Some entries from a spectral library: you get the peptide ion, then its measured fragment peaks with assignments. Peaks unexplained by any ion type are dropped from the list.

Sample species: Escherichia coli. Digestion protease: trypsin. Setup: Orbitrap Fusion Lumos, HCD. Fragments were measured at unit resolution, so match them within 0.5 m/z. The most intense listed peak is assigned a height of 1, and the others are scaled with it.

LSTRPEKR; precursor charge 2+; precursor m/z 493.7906
```text
[175.1,0.76] (y1)
[303.2,0.78] (y2)
[393.9,0.16] (y6^2+)
[437.2,0.11] (y7^2+)
[485.1,1.00] (p-H2O^2+)
[529.3,0.31] (y4)
[530.4,0.11] (y4 isotope)
[684.4,0.57] (b6)
[685.4,0.17] (y5)
[812.5,0.36] (b7)
[813.5,0.20] (b7 isotope)
```
Confidence in the match: near certain, 99%

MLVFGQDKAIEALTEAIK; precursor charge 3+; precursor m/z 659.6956
```text
[120.1,0.35] (Imm-F)
[129.2,0.44] (y1-H2O)
[147.1,0.28] (y1)
[217.2,1.00] (a2)
[242.2,0.15] (y2-H2O)
[245.2,0.60] (b2)
[260.2,0.19] (y2)
[331.3,0.14] (y3)
[344.2,0.20] (b3)
[460.3,0.20] (y4)
[530.2,0.13] (b5-H2O or y10^2+)
[561.3,0.15] (y5)
[745.5,0.13] (y7)
[817.7,0.34] (y15^2+)
[867.0,0.15] (y16^2+)
[874.5,0.15] (y8)
[987.6,0.17] (y9)
[1058.7,0.17] (y10)
```
Confidence in the match: near certain, 99%